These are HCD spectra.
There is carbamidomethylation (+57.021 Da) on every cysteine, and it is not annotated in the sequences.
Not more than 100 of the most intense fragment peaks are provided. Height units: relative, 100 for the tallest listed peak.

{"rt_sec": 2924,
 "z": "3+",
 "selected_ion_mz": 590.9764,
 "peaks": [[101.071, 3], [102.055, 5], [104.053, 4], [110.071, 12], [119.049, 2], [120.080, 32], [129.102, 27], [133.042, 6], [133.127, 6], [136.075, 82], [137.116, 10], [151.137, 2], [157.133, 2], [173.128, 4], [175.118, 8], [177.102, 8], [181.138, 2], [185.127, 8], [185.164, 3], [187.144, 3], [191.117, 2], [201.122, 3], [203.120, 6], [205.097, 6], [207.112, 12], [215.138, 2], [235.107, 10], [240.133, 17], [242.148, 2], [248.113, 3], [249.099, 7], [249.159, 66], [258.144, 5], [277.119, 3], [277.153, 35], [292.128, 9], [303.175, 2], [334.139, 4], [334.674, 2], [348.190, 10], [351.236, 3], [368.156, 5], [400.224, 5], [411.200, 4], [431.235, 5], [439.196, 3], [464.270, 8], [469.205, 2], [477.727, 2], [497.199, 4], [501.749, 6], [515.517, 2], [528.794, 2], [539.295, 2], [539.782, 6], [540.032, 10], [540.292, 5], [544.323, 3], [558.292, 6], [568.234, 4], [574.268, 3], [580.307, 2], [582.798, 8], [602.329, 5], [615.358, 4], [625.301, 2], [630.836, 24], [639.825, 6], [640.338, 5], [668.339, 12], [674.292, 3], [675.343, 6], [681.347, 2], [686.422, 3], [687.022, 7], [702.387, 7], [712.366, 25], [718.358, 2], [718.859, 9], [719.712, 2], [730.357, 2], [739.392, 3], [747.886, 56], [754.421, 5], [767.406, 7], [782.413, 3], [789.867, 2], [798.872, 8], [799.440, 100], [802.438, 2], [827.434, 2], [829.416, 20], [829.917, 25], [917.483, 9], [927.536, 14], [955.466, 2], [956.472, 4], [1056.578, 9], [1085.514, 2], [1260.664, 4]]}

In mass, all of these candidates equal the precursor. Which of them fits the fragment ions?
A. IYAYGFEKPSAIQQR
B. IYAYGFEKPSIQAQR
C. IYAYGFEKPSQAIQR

Choice A, IYAYGFEKPSAIQQR.

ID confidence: high
Fragment assignments: {"y1": 175.118, "y2": 303.175, "y3": 431.235, "y4": 544.323, "y5": 615.358, "y6": 702.387, "y7": 799.440, "y7^2": 400.224, "y8": 927.536, "y8^2": 464.270, "y9": 1056.578, "y9^2": 528.794, "y10^2": 602.329, "y11": 1260.664, "y11^2": 630.836, "y12^2": 712.366, "y13^2": 747.886, "y14^2": 829.416, "b2": 277.153, "b3": 348.190, "y7-NH3": 782.413, "a2": 249.159, "int(AI-CO)": 157.133, "int(GF-CO)": 177.102, "int(AI)": 185.127, "int(GF)": 205.097, "int(YA-CO)": 207.112, "int(YA)": 235.107, "int(EK-H2O)": 240.133, "int(IQ)": 242.148, "int(EK)": 258.144, "int(FE)": 277.119, "int(AYG)": 292.128, "int(GFE)": 334.139, "int(YGF)": 368.156, "int(AYGF)": 439.196, "int(YGFE)": 497.199, "Imm-Q": 101.071, "Imm-E": 102.055, "Imm-F": 120.080, "Imm-Y": 136.075, "y14^2 iso1": 829.917}